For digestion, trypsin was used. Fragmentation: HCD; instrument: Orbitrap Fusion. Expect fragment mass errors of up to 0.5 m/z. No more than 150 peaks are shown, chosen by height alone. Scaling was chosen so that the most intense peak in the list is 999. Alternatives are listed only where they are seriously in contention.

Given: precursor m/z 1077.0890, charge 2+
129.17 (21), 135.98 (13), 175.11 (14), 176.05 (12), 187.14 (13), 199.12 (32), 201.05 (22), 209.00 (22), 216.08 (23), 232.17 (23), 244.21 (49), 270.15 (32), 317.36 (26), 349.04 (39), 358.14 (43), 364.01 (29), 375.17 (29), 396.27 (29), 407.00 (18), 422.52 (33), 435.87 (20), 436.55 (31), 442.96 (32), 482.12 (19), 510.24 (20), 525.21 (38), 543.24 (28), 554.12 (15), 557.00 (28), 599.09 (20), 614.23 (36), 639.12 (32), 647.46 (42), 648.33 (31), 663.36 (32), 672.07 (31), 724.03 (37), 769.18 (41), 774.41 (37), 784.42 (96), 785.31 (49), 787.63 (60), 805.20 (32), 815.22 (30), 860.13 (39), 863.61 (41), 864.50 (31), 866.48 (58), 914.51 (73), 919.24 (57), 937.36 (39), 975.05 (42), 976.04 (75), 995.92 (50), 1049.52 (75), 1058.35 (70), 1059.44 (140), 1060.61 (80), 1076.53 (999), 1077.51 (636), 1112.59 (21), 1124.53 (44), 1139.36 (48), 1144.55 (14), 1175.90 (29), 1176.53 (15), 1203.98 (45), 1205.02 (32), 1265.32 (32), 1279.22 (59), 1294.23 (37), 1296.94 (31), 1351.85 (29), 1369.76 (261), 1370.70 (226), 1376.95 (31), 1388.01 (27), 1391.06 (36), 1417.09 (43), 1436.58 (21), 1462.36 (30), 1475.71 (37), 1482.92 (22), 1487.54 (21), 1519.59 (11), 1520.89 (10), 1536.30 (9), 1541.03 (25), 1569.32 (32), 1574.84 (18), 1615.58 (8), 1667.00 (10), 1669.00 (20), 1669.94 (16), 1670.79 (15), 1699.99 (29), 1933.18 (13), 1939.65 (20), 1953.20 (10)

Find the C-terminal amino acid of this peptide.
Lysine (K)

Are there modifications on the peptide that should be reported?
None to report.

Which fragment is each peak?
1369.76 → y_12
1370.70 → y_12 iso1
784.42 → b_7
1060.61 → y_9
914.51 → y_8-18
866.48 → b_15^2+
785.31 → b_7 iso1
863.61 → b_8-18
614.23 → b_5
1175.90 → y_10
1482.92 → y_13
129.17 → y_1-18
1669.00 → y_15
1669.94 → y_15 iso1
1933.18 → b_17-17
187.14 → y_2-17

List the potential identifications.
IQDKEGIPPDQQRLIFAGK - firm

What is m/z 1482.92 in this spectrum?
Peak m/z 1482.92 -> y_13: the last 13 residues (IPPDQQRLIFAGK), charge 1+.

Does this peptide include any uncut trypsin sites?
Missed sites: 2, after K4 and R13.

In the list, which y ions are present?
y9, y10, y12, y13 and y15.